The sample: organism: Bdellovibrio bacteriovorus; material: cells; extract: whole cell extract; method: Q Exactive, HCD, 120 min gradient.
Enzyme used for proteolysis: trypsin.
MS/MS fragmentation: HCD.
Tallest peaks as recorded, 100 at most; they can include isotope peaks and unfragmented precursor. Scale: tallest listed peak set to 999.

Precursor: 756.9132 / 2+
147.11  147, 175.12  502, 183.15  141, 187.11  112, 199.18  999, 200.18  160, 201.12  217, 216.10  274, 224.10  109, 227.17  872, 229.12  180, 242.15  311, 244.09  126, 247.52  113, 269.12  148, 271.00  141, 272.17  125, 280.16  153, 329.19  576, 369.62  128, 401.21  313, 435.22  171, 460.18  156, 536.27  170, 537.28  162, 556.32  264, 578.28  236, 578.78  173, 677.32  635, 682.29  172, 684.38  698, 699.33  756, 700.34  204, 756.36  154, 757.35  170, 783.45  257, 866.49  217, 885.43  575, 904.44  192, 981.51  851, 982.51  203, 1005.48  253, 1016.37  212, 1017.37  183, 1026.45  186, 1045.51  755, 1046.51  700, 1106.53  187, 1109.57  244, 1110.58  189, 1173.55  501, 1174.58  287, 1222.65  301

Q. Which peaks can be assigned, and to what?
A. 175.12: y1; 199.18: a2; 200.18: a2+i; 216.10: QD-CO internal; 227.17: b2; 242.15: LQ internal; 244.09: QD internal; 272.17: y2; 329.19: y3; 556.32: y5; 578.28: y10-H2O²⁺; 578.78: y10-H2O²⁺+i; 684.38: y6; 783.45: y7; 866.49: y8-CH4SO; 981.51: y9-CH4SO; 982.51: y9-CH4SO+i; 1045.51: y9; 1046.51: y9+i; 1109.57: y10-CH4SO; 1110.58: y10-CH4SO+i; 1173.55: y10; 1222.65: y11-CH4SO

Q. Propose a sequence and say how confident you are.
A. ILLQDM[Oxidation]VQNIGPR
Confidence in the match: very high, 99%